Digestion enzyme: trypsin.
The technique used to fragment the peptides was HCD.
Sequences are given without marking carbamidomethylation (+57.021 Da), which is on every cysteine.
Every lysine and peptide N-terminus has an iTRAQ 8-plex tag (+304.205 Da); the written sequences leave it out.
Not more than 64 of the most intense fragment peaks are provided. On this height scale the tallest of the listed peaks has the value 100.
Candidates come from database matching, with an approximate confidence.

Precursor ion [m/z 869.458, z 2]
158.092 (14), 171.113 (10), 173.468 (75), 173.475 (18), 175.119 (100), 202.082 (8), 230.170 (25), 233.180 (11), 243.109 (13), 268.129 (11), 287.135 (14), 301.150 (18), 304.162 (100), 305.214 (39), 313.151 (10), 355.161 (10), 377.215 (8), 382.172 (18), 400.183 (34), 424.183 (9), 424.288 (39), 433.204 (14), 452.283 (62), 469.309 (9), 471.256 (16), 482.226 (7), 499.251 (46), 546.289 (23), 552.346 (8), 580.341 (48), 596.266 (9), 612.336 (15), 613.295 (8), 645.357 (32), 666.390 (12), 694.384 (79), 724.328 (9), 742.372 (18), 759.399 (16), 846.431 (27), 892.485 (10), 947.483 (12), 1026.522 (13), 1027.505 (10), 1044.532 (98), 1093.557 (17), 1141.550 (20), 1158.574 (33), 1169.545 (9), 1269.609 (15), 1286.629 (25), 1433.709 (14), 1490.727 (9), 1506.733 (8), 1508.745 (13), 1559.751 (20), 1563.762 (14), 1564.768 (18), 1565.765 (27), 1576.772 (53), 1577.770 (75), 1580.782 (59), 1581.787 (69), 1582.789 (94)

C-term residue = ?
R, arginine.

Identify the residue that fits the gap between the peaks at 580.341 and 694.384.
A difference of 114.043 is observed; it matches asparagine (N), residue mass 114.043.

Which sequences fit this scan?
FQNPTSNVLEER (99%)

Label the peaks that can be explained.
  158.092 y1-NH3
  175.119 y1
  202.082 int SN
  243.109 int QN
  287.135 y2-NH3
  301.150 int SNV
  304.162 y2
  305.214 intact tag
  313.151 int NPT
  400.183 int NPTS
  424.288 a1
  433.204 y3
  452.283 b1
  499.251 int PTSNV
  546.289 y4
  552.346 a2
  580.341 b2
  612.336 int PTSNVL
  645.357 y5
  666.390 a3
  694.384 b3
  742.372 y6-NH3
  759.399 y6
  846.431 y7
  892.485 b5
  947.483 y8
  1026.522 y9-H2O
  1027.505 y9-NH3
  1044.532 y9
  1093.557 b7
  1141.550 y10-NH3
  1158.574 y10
  1269.609 y11-NH3
  1286.629 y11

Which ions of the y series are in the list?
y1, y2, y3, y4, y5, y6, y7, y8, y9, y10 and y11.

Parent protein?
Homocysteine/cysteine synthase (MET17, P06106), residues 59 to 70.

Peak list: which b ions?
b1, b2, b3, b5 and b7.

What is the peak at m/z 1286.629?
The signal at m/z 1286.629 is annotated y11: the last 11 residues (QNPTSNVLEER), charge 1+.